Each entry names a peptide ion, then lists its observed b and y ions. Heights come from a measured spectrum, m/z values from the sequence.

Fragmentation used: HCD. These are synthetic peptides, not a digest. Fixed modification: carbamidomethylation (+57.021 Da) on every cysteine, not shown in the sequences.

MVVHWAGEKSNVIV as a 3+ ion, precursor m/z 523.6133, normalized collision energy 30
(910.42 39) b8
(726.38 17) b13^2
(724.36 30) b6
(669.83 68) b12^2
(653.32 27) b5
(620.30 52) b11^2
(563.28 100) b10^2
(467.24 23) b4
(231.17 42) y2
(231.12 31) b2
(118.09 95) y1

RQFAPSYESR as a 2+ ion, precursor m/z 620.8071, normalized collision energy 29
(1084.51 43) y9
(1066.50 19) b9
(979.46 91) b8
(956.45 17) y8
(850.42 19) b7
(809.38 10) y7
(738.34 13) y6
(687.36 13) b6
(533.75 8) b9^2
(503.27 23) b4
(432.24 3) b3
(285.17 3) b2
(262.15 100) y2
(175.12 30) y1

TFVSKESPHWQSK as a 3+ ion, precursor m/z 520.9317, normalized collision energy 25
(998.47 3) y8
(869.43 3) y7
(782.39 4) y6
(779.39 1) b7
(730.37 6) y12^2
(707.84 2) b12^2
(692.36 1) b6
(685.34 2) y5
(664.33 1) b11^2
(656.84 100) y11^2
(607.30 43) y10^2
(600.30 1) b10^2
(563.79 7) y9^2
(548.28 6) y4
(507.26 4) b9^2
(499.74 2) y8^2
(435.22 3) b4
(435.22 3) y7^2
(391.70 2) y6^2
(390.20 1) b7^2
(362.20 1) y3
(348.19 4) b3
(343.17 1) y5^2
(249.12 29) b2
(234.14 2) y2
(147.11 1) y1

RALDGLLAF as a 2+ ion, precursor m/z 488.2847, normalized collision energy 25
(810.48 63) b8
(739.45 100) b7
(626.36 57) b6
(513.28 3) b5
(456.26 4) b4
(405.75 7) b8^2
(370.23 18) b7^2
(350.21 3) y3
(313.68 3) b6^2
(237.12 38) y2
(166.09 68) y1

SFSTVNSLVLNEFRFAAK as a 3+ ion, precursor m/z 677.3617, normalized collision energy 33
(1508.82 15) y13
(1394.78 15) y12
(1307.75 17) y11
(1194.66 69) y10
(1095.59 100) y9
(1048.57 5) b10
(982.51 69) y8
(898.49 62) y16^2
(868.47 21) y7
(854.97 20) y15^2
(836.41 3) b8
(804.45 33) y14^2
(754.91 58) y13^2
(739.42 33) y6
(697.89 22) y12^2
(654.38 14) y11^2
(597.84 16) y10^2
(592.36 14) y5
(548.30 22) y9^2
(491.76 4) y8^2
(436.26 11) y4
(370.22 3) y6^2
(322.14 13) b3
(289.19 9) y3
(235.11 96) b2
(218.15 26) y2
(147.11 29) y1

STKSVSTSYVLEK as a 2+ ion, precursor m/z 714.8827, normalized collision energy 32
(1240.68 13) y11
(1112.58 100) y10
(1040.53 8) b10
(1025.55 42) y9
(941.46 10) b9
(926.48 81) y8
(839.45 23) y7
(778.39 4) b8
(738.40 16) y6
(671.37 8) y12^2
(651.37 13) y5
(620.84 42) y11^2
(590.31 6) b6
(503.28 13) b5
(488.31 18) y4
(471.23 2) b9^2
(404.21 27) b4
(389.24 38) y3
(317.18 14) b3
(276.16 28) y2
(189.09 10) b2
(147.11 30) y1

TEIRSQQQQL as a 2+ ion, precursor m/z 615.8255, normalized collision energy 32
(1099.55 12) b9
(1000.55 21) y8
(971.49 92) b8
(887.47 16) y7
(843.43 100) b7
(715.37 66) b6
(587.31 11) b5
(550.28 14) b9^2
(500.28 26) b4
(486.25 22) b8^2
(422.22 22) b7^2
(388.22 3) y3
(358.19 6) b6^2
(344.18 4) b3
(260.16 16) y2
(231.10 74) b2
(132.10 9) y1

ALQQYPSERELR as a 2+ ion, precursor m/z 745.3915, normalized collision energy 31
(1315.66 18) b11
(1202.58 52) b10
(1177.60 5) y9
(1073.54 7) b9
(1049.54 8) y8
(886.47 31) y7
(789.42 1) y6
(709.87 11) y11^2
(702.39 1) y5
(701.36 1) b6
(653.33 26) y10^2
(604.31 16) b5
(589.30 11) y9^2
(573.35 18) y4
(525.27 11) y8^2
(443.74 10) y7^2
(441.25 21) b4
(417.25 9) y3
(313.19 25) b3
(288.20 100) y2
(185.13 15) b2
(175.12 42) y1

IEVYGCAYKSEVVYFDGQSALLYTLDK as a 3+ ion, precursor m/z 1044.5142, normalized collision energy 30
(1633.81 34) y14
(1498.72 37) b13
(1470.75 50) y13
(1399.66 60) b12
(1323.68 79) y12
(1208.65 72) y11
(1023.57 100) y9
(956.42 37) b8
(936.54 36) y8
(865.50 58) y7
(817.41 13) y14^2
(793.35 16) b7
(752.42 58) y6
(700.33 36) b12^2
(650.80 32) b11^2
(639.33 77) y5
(476.27 66) y4
(375.22 20) y3
(342.20 53) b3
(262.14 17) y2
(243.13 100) b2
(147.11 13) y1

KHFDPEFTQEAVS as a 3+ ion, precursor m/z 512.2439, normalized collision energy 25
(1330.61 2) b11
(1002.47 2) b8
(901.42 4) b7
(754.35 3) b6
(715.34 24) b12^2
(665.81 100) b11^2
(630.29 65) b10^2
(565.77 17) b9^2
(528.26 9) b4
(501.74 3) b8^2
(451.21 2) b7^2
(413.23 2) b3
(377.68 3) b6^2
(266.16 2) b2
(205.12 10) y2
(106.05 32) y1

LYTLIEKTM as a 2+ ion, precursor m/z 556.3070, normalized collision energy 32
(998.52 19) y8
(962.56 7) b8
(861.51 32) b7
(835.46 93) y7
(734.41 43) y6
(621.33 87) y5
(508.24 71) y4
(491.29 17) b4
(418.23 4) y7^2
(379.20 83) y3
(378.20 60) b3
(367.71 3) y6^2
(277.15 100) b2
(251.11 34) y2
(150.06 27) y1